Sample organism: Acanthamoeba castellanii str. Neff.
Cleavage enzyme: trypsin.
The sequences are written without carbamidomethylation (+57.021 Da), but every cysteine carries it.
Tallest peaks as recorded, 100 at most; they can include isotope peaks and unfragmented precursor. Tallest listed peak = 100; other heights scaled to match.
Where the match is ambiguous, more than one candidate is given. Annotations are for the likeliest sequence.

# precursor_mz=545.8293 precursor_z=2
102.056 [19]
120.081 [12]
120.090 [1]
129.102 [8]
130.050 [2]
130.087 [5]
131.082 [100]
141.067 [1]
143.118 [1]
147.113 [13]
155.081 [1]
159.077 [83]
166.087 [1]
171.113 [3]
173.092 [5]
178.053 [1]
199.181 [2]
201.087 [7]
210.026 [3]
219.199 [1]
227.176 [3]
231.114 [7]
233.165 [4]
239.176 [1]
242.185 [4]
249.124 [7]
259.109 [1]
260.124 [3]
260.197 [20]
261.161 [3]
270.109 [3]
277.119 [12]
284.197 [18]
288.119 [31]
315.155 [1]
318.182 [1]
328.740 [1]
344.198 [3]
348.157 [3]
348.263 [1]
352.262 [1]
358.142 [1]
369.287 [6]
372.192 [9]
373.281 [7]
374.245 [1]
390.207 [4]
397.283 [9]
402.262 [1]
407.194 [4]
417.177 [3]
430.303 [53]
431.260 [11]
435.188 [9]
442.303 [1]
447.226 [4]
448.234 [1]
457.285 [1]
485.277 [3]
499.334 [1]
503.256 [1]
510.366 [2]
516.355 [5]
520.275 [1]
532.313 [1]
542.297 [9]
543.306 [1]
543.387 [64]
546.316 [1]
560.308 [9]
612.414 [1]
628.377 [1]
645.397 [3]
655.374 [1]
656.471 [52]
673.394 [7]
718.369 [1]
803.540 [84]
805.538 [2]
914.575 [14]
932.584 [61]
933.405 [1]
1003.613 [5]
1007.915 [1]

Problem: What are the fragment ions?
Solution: y1 147.11, y2 260.20, y3 373.28, y4 430.30, y5 543.39, y6 656.47, y6++ 328.74, y7 803.54, y8 932.58, y9 1003.61, b2 159.08, b3 288.12, b4 435.19, y1-H2O 129.10, y1-NH3 130.09, y2-H2O 242.19, y8-H2O 914.58, b2-H2O 141.07, b3-H2O 270.11, b4-H2O 417.18, a2 131.08, a3 260.12, a4 407.19, int(LG-CO) 143.12, int(LG) 171.11, int(AE-CO) 173.09, int(IL-CO) 199.18, int(AE) 201.09, int(IL) 227.18, int(FI-CO) 233.17, int(EF-CO) 249.12, int(EF-H2O) 259.11, int(FI) 261.16, int(EF) 277.12, int(ILG) 284.20, int(AEF) 348.16, int(FIL) 374.25, int(ILGL) 397.28, imm. E 102.06, imm. F 120.08

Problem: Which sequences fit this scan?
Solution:
#1 SAEFILGLLK	very high

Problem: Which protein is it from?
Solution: Ribosomal protein L22, putative (ACA1_267880, L8H2L6), residues 90 to 99.